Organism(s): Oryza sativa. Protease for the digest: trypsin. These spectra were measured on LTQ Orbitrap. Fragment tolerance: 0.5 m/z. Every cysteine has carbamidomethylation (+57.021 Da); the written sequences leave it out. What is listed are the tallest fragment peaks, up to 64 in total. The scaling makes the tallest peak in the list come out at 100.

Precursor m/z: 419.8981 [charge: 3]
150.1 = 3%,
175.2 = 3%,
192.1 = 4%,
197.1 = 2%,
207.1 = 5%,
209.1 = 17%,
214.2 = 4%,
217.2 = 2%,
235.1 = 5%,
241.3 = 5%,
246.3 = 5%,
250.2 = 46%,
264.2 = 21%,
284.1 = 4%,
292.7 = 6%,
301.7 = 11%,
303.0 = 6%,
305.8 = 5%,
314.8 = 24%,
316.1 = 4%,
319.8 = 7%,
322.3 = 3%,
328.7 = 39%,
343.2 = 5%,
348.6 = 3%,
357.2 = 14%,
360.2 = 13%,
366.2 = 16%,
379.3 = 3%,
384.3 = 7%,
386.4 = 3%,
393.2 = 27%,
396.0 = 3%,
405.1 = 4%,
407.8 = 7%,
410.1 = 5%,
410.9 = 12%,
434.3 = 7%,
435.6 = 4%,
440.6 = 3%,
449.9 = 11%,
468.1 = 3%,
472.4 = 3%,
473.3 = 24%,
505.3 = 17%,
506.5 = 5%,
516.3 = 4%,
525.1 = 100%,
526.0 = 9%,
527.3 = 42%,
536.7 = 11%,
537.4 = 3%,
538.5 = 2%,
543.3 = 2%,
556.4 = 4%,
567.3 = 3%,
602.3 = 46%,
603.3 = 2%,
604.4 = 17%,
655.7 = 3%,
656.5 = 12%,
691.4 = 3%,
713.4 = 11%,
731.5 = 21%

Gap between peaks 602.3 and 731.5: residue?
The peaks are 129.2 apart, matching glutamate (E) with residue mass 129.0.

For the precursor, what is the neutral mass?
Multiplying (m/z − 1.00728) by 3 gives a neutral mass of 1256.672 Da.

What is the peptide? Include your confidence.
GREALEEINVK, probability 99%

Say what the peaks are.
m/z 246.3: y2
m/z 360.2: y3
m/z 473.3: y4
m/z 602.3: y5
m/z 301.7: y5 2+
m/z 731.5: y6
m/z 366.2: y6 2+
m/z 214.2: b2
m/z 527.3: b5
m/z 264.2: b5 2+
m/z 656.5: b6
m/z 328.7: b6 2+
m/z 393.2: b7 2+
m/z 449.9: b8 2+
m/z 713.4: y6-H2O
m/z 357.2: y6-H2O 2+
m/z 197.1: b2-NH3
m/z 603.3: y5 13C

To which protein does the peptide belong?
phosphoribosylformylglycinamidine synthase (B1099D03.28, Q5N8R3), residues 274 to 284; the same sequence is also encoded elsewhere (other genes: 1).

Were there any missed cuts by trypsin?
1 found, after R2.

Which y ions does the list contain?
y2, y3, y4, y5 and y6.